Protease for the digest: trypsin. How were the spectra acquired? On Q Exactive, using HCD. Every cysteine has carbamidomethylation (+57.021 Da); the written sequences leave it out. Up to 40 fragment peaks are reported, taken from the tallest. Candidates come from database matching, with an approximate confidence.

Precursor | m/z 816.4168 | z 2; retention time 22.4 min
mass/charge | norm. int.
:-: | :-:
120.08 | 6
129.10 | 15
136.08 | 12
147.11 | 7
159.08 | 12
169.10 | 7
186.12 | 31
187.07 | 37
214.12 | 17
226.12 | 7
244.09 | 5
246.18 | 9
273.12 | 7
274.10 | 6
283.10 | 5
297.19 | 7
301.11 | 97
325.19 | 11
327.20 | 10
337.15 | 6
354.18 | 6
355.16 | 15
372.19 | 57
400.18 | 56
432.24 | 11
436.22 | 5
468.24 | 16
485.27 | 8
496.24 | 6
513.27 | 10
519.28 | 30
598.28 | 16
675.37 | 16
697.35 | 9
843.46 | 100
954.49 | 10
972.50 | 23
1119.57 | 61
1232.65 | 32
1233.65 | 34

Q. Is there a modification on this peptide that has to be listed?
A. None.

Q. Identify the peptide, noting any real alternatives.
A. GENVIFEPAGVSGEVK [99%]

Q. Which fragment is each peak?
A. imm F 120.08, y1-H2O 129.10, y1 147.11, a2 159.08, PA internal 169.10, NV-CO internal 186.12, b2 187.07, NV internal 214.12, PAG internal 226.12, EN internal 244.09, y2 246.18, a3 273.12, SGE internal 274.10, b3-H2O 283.10, b3 301.11, PAGV internal 325.19, NVI internal 327.20, EPAG internal 355.16, a4 372.19, b4 400.18, y4 432.24, a5 485.27, b5-NH3 496.24, b5 513.27, y5 519.28, y7 675.37, y9 843.46, y10-H2O 954.49, y10 972.50, y11 1119.57, y12 1232.65, y12 13C 1233.65

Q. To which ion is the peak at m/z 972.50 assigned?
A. At m/z 972.50: y10, corresponding to the last 10 residues (EPAGVSGEVK), charge 1+.

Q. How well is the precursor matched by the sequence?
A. The m/z calculates to 816.4174, so the error is -0.7 ppm.